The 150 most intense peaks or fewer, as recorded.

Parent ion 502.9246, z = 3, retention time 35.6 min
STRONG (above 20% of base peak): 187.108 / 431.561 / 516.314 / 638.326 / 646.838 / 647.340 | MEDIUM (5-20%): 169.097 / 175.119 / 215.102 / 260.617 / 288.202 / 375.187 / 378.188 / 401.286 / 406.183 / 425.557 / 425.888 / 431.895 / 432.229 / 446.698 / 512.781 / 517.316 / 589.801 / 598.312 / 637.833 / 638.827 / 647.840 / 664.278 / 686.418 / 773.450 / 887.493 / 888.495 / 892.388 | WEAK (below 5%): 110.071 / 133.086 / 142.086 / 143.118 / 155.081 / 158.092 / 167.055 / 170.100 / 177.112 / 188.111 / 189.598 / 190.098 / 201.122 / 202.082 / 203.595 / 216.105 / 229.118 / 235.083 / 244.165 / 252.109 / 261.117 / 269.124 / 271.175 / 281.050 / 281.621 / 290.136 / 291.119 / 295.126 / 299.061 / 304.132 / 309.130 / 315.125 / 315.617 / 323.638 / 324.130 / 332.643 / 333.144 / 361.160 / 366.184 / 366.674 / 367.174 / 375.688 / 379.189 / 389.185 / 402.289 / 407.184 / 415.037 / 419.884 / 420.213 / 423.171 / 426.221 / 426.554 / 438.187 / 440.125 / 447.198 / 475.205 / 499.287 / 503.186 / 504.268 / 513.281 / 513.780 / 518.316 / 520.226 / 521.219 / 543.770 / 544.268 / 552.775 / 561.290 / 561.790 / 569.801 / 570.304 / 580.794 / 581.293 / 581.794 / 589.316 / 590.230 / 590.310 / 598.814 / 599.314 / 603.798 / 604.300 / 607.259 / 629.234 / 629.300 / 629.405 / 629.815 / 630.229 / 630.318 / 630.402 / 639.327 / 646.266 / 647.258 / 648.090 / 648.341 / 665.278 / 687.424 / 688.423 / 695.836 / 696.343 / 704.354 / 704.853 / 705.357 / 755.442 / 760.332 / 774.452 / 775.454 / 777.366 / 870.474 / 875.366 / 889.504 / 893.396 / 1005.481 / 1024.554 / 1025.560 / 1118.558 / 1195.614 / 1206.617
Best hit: VDPGNHNSGIDLLR
Probability correct: 99%
Modifications: none
Molecular formula: C63H103N21O22
Calculated monoisotopic mass: 1505.7587 Da
Error: -4.4 ppm
Intensity explained: 74%
Protein: Claudin domain-containing protein 1 (CLDND1, Q9NY35)
Location: 120-133
Assignments: 110.071: imm. H, 155.081: internal PG, 158.092: y1-NH3, 175.119: y1, 187.108: a2, 188.111: a2 isotope, 201.122: internal ID-CO, 202.082: internal NS, 215.102: b2, 216.105: b2 isotope, 229.118: internal ID, 252.109: internal NH, 269.124: internal PGN, 271.175: y2-NH3, 288.202: y2, 309.130: internal GNH, 401.286: y3, 402.289: y3 isotope, 406.183: internal PGNH, 407.184: internal PGNH isotope, 423.171: internal GNHN, 431.561: y12^3, 431.895: y12^3 isotope, 432.229: y12^3 2nd isotope, 499.287: y4-NH3, 512.781: y9^2, 513.281: y9^2 isotope, 513.780: y9^2 2nd isotope, 516.314: y4, 517.316: y4 isotope, 518.316: y4 2nd isotope, 520.226: internal PGNHN, 561.290: y10-NH3^2, 561.790: y10-NH3^2 isotope, 569.801: y10^2, 570.304: y10^2 isotope, 589.801: y11-NH3^2, 598.312: y11^2, 598.814: y11^2 isotope, 599.314: y11^2 2nd isotope, 607.259: internal PGNHNS, 637.833: y12-H2O^2, 638.326: y12-NH3^2, 638.827: y12-NH3^2 isotope, 639.327: y12-NH3^2 2nd isotope, 646.838: y12^2, 647.340: y12^2 isotope, 647.840: y12^2 2nd isotope, 648.341: y12^2 3rd isotope, 686.418: y6, 687.424: y6 isotope, 688.423: y6 2nd isotope, 695.836: y13-NH3^2, 696.343: y13-NH3^2 isotope, 704.354: y13^2, 704.853: y13^2 isotope, 705.357: y13^2 2nd isotope, 755.442: y7-H2O, 773.450: y7, 774.452: y7 isotope, 775.454: y7 2nd isotope, 870.474: y8-NH3, 887.493: y8, 888.495: y8 isotope, 889.504: y8 2nd isotope, 1024.554: y9, 1025.560: y9 isotope, 1195.614: y11

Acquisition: Sample organism: Homo sapiens. Peptides were fragmented with HCD.